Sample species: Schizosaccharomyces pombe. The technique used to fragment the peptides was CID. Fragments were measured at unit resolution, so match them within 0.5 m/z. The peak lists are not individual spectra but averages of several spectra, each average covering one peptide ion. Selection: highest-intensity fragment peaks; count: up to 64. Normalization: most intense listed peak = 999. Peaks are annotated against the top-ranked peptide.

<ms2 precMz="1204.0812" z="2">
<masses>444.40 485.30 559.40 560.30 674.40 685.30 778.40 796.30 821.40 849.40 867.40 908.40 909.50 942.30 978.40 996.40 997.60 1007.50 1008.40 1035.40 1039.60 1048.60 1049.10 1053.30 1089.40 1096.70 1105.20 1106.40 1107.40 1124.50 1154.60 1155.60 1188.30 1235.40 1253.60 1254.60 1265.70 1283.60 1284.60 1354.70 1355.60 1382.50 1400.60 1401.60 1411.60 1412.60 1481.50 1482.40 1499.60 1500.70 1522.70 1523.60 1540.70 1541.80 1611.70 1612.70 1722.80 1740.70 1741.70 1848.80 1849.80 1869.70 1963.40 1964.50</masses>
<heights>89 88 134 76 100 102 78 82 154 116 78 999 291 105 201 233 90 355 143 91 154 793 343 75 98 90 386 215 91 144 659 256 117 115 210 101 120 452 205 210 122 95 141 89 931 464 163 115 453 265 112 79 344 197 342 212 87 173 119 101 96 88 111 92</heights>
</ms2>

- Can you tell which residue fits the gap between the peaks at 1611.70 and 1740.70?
  Gap 129.00: glutamate (E), residue mass 129.04.

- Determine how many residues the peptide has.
  22 residues in total.

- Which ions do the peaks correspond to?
  444.40: y4 | 559.40: y5 | 674.40: y6 | 778.40: b7-H2O | 796.30: b7 | 821.40: y7 | 849.40: b8-H2O | 867.40: b8 | 908.40: y8 | 909.50: y8 M+1 | 978.40: b9-H2O | 996.40: b9 | 997.60: b9 M+1 | 1007.50: y9 | 1008.40: y9 M+1 | 1035.40: b10-H2O | 1039.60: y19-H2O²⁺ | 1048.60: y19²⁺ | 1053.30: b10 | 1105.20: y20²⁺ | 1124.50: b11 | 1154.60: y10 | 1155.60: y10 M+1 | 1235.40: b12-H2O | 1253.60: b12 | 1254.60: b12 M+1 | 1283.60: y11 | 1284.60: y11 M+1 | 1354.70: y12 | 1355.60: y12 M+1 | 1382.50: b13-H2O | 1400.60: b13 | 1401.60: b13 M+1 | 1411.60: y13 | 1412.60: y13 M+1 | 1499.60: b14 | 1500.70: b14 M+1 | 1522.70: y14-H2O | 1540.70: y14 | 1541.80: y14 M+1 | 1611.70: y15 | 1612.70: y15 M+1 | 1722.80: y16-H2O | 1740.70: y16 | 1741.70: y16 M+1 | 1848.80: b17 | 1849.80: b17 M+1 | 1869.70: y17

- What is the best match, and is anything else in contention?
  TPLPEEEAEGAEFVSFDDLLAK
Confidence in the match: 99%
Next best: none found

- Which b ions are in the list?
  b7, b8, b9, b10, b11, b12, b13, b14 and b17.

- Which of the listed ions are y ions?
  y4, y5, y6, y7, y8, y9, y10, y11, y12, y13, y14, y15, y16, y17, y19 and y20.

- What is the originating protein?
  Putative 2-hydroxyacid dehydrogenase UNK4.10 (SPAC2E11.10, O14075), residues 188 to 209.

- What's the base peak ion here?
  m/z 908.40 is y8: the last 8 residues (SFDDLLAK), charge 1+.